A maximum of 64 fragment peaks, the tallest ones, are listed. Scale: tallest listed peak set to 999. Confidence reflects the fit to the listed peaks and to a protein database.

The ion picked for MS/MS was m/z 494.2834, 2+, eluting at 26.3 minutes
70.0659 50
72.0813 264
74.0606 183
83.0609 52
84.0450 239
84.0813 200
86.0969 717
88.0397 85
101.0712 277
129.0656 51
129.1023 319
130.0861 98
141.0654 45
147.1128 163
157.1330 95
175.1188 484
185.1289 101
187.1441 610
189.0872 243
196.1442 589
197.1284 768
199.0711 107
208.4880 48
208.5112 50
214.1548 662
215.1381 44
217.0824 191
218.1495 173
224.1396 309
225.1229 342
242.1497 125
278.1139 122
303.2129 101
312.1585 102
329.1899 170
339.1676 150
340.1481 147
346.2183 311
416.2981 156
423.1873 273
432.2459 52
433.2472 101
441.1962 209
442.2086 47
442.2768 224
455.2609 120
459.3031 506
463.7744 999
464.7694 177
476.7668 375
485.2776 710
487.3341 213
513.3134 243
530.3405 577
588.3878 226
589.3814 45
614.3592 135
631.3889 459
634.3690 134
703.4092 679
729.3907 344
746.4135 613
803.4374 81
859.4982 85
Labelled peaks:
74.0606,imm. T
84.0450,imm. Q-NH3
86.0969,imm. L/I
88.0397,imm. D
101.0712,a1+
157.1330,internal-AI-CO
175.1188,y1+
185.1289,internal-AI
189.0872,internal-DT-CO
199.0711,internal-DT-H2O
214.1548,a2+
217.0824,internal-DT
224.1396,b2-H2O+
225.1229,b2-NH3+
242.1497,b2+
329.1899,y2-NH3+
339.1676,b3-H2O+
340.1481,b3-NH3+
346.2183,y2+
441.1962,b4-NH3+
442.2768,y3-NH3+
459.3031,y3+
485.2776,prec-H2O++
513.3134,y4-NH3+
530.3405,y4+
614.3592,y5-NH3+
631.3889,y5+
729.3907,y6-NH3+
746.4135,y6+
859.4982,y7+
Match: QLDTAIK[Carbamyl]R (0.90)
Chemical formula: C41H74N14O14
Calculated monoisotopic mass: 986.5509 Da
Error: +1.4 ppm
Explained intensity: 55%
Bonds covered: 7 of 7
Observed mass: 986.552 Da

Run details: Taxon: Burkholderia sp. H5.7(2011). Sample details: strain: SRS-46; genome: SAMN08567954; material: cells; treatment: untreated (no uranium); dose: 0 µM uranium; time: 1 day; medium: 4 M medium with 0.04% yeast extract. Protease for the digest: trypsin. The data come from Q Exactive.